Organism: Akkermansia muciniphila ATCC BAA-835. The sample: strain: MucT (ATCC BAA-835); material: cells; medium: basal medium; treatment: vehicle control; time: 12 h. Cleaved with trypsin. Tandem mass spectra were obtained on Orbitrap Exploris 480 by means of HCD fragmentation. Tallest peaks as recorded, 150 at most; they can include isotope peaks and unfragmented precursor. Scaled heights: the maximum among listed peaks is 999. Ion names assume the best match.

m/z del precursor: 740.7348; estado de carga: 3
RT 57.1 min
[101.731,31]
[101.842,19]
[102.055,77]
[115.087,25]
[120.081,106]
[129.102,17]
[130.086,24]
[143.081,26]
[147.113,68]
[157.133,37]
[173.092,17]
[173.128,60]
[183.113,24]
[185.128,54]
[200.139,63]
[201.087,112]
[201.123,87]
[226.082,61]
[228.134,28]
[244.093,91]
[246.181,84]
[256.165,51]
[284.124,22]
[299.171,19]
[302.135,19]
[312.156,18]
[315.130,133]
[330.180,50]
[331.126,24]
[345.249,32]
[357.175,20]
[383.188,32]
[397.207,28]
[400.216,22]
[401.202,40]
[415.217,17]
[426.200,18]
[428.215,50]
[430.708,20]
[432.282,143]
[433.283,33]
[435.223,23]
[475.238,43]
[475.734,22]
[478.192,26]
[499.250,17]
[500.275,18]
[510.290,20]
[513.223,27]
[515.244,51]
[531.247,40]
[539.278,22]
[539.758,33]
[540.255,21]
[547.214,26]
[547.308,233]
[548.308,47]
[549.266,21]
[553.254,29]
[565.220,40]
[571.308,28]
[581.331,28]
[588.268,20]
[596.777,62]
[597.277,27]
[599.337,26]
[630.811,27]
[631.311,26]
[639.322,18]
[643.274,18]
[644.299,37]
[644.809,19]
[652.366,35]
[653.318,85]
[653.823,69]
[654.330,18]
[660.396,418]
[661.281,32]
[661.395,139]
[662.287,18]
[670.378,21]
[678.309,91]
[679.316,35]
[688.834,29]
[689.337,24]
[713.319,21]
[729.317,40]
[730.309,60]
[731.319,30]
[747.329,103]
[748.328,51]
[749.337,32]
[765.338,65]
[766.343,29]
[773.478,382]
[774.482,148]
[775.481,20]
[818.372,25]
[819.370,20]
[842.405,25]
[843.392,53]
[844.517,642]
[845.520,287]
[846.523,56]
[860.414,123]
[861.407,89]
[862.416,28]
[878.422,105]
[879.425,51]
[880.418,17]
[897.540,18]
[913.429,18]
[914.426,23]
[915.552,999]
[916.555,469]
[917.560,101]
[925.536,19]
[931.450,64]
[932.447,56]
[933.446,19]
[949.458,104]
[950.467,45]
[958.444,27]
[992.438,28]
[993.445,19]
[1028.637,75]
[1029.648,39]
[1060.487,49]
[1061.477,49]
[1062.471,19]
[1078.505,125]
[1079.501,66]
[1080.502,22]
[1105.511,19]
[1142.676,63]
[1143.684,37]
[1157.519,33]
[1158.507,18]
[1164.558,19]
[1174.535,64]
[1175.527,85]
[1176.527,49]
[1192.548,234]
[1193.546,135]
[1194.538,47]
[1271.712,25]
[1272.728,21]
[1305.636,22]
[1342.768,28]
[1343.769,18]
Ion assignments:
* 102.055 = imm(E)
* 115.087 = int. AA-CO
* 120.081 = imm(F)
* 129.102 = y1-H2O
* 130.086 = y1-NH3
* 143.081 = int. AA
* 147.113 = y1
* 157.133 = int. IA-CO
* 173.092 = int. AE-CO
* 173.128 = y3^2+
* 183.113 = b2-H2O
* 185.128 = int. IA
* 200.139 = int. NI-CO
* 201.087 = int. AE
* 201.123 = b2
* 226.082 = int. NE-H2O
* 228.134 = int. NI
* 244.093 = int. NE
* 246.181 = y2
* 256.165 = int. IAA
* 284.124 = int. DSV-H2O
* 299.171 = int. NIA
* 302.135 = int. DSV
* 315.130 = int. AEN
* 330.180 = b3-H2O
* 331.126 = int. SNE
* 345.249 = y3
* 357.175 = int. ENI
* 401.202 = int. ESIA
* 415.217 = int. IDSV
* 428.215 = int. IAEN
* 432.282 = y4
* 433.283 = y4 13C
* 435.223 = b4
* 478.192 = int. FSNE
* 547.308 = y5
* 548.308 = y5 13C
* 549.266 = b5
* 660.396 = y6
* 661.281 = b6-NH3
* 661.395 = y6 13C
* 662.287 = b6-NH3 13C
* 678.309 = b6
* 679.316 = b6 13C
* 747.329 = b7-H2O
* 748.328 = b7-H2O 13C
* 749.337 = b7-H2O 13C2
* 765.338 = b7
* 766.343 = b7 13C
* 773.478 = y7
* 774.482 = y7 13C
* 775.481 = y7 13C2
* 844.517 = y8
* 845.520 = y8 13C
* 846.523 = y8 13C2
* 860.414 = b8-H2O
* 878.422 = b8
* 879.425 = b8 13C
* 897.540 = y9-H2O
* 915.552 = y9
* 916.555 = y9 13C
* 917.560 = y9 13C2
* 931.450 = b9-H2O
* 932.447 = b9-H2O 13C
* 933.446 = b9-H2O 13C2
* 949.458 = b9
* 950.467 = b9 13C
* 1028.637 = y10
* 1029.648 = y10 13C
* 1060.487 = b10-H2O
* 1061.477 = b10-NH3
* 1062.471 = b10-NH3 13C
* 1078.505 = b10
* 1079.501 = b10 13C
* 1080.502 = b10 13C2
* 1142.676 = y11
* 1143.684 = y11 13C
* 1164.558 = a11
* 1174.535 = b11-H2O
* 1175.527 = b11-NH3
* 1176.527 = b11-NH3 13C
* 1192.548 = b11
* 1193.546 = b11 13C
* 1271.712 = y12
* 1305.636 = b12
* 1342.768 = y13
* 1343.769 = y13 13C
Call: LSFSNESIAENIAALIDSVVK (prob. 99%)
PTMs: none | Chemical formula: C98H162N24O34 | Theoretical neutral mass: 2219.1685 Da | Matched intensity: 81% | Backbone bonds with an ion: 18 of 20 | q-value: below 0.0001 | Source protein: Large ribosomal subunit protein uL1 (rplA, B2UQY5) | Protein's organism: Akkermansia muciniphila | Neutral mass: 2219.183 Da